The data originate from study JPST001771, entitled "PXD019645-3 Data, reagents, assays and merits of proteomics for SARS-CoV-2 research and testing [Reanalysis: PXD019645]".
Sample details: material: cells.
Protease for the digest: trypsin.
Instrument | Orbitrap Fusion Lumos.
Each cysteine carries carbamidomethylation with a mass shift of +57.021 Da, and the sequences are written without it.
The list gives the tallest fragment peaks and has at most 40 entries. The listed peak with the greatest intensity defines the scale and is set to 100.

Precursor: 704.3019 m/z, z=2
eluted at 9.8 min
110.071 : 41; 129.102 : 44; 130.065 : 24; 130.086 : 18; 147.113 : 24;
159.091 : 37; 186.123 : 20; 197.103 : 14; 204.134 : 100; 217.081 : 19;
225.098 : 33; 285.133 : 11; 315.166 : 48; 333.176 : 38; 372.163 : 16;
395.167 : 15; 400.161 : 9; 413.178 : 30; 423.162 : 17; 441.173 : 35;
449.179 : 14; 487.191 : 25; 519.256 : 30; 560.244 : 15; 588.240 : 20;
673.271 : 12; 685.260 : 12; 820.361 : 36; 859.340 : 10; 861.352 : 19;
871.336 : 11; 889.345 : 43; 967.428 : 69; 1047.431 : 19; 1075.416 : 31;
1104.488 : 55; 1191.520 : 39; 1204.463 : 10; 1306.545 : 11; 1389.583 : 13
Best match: TDSHFDWWEGK
Confidence: 99%
Modifications: none | Formula: C65H82N16O20 | Mass error: +0.1 ppm | Share of listed intensity explained: 93% | Cleavages seen: 9 of 10 | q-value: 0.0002 | Neutral mass: 1406.589 Da | Residues whose order the peaks leave open: D6-W7
Fragment assignments: y1 147.113; y2 204.134; y3 333.176; y4 519.256; y6 820.361; y7 967.428; y8 1104.488; y9 1191.520; y10 1306.545; b2 217.081; b4 441.173; b5 588.240; b7 889.345; b8 1075.416; b9 1204.463; y1-H2O 129.102; y1-NH3 130.086; y2-H2O 186.123; y3-H2O 315.166; b4-H2O 423.162; b6-H2O 685.260; b7-H2O 871.336; a4 413.178; a5 560.244; a7 861.352; a8 1047.431; SH-CO internal 197.103; SH internal 225.098; HF internal 285.133; SHF internal 372.163; HFD internal 400.161; FDW internal 449.179; DSHF internal 487.191; immonium H 110.071; immonium W 159.091